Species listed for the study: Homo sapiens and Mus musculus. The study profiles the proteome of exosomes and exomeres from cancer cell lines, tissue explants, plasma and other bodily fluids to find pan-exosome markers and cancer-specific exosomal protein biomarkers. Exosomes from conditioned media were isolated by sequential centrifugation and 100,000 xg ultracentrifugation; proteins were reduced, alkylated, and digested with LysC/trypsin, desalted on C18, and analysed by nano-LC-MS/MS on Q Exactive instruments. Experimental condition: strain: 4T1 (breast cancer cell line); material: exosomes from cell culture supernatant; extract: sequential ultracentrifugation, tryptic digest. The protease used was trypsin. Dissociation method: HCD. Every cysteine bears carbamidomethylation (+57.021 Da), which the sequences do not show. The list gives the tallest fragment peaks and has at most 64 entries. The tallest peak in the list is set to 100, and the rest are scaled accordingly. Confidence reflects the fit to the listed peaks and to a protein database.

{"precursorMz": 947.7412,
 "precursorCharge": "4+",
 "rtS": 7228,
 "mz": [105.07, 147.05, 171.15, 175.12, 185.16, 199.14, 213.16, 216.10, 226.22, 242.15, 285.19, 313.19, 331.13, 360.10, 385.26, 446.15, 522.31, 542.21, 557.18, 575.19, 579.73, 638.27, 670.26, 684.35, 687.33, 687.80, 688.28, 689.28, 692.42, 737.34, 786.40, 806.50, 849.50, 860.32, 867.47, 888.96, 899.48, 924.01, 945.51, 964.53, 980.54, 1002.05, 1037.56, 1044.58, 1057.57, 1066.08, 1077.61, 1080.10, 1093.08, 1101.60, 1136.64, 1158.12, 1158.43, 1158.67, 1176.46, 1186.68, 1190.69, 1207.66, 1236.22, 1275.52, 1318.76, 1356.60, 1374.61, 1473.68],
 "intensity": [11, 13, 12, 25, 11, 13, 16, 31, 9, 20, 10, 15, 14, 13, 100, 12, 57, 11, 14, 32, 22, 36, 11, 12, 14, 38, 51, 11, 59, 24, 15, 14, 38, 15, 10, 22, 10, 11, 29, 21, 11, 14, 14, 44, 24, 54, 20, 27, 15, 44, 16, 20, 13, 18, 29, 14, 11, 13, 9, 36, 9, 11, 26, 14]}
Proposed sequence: SQDDEIGDGTTGVVVLAGALLEEAEQLLDR(cit)GIHPIR (90%)
Mods: citrullination on R30 | Calculated monoisotopic mass: 3786.9276 Da | Share of listed intensity explained: 69% | Backbone bonds with an ion: 25 of 35 | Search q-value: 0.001
Explained peaks: internal VV-CO = 171.15; y_1 = 175.12; internal VL-CO = 185.16; internal VV = 199.14; internal VL = 213.16; b_2 = 216.10; internal QL = 242.15; internal LAGA = 313.19; b_3 = 331.13; internal DDE = 360.10; y_3 = 385.26; b_4 = 446.15; y_4 = 522.31; b_5-H2O = 557.18; b_5 = 575.19; b_6 = 688.28; y_6 = 692.42; y_7 = 849.50; b_8 = 860.32; y_15++ = 888.96; y_16++ = 945.51; y_8 = 964.53; y_17++ = 1002.05; y_18++ = 1037.56; y_19-NH3++ = 1057.57; y_19++ = 1066.08; y_9 = 1077.61; y_20-NH3++ = 1093.08; y_20++ = 1101.60; y_21++ = 1158.12; b_12 = 1176.46; y_10 = 1190.69; y_22++ = 1207.66; b_13 = 1275.52; y_11 = 1318.76; b_14-H2O = 1356.60; b_14 = 1374.61; b_15 = 1473.68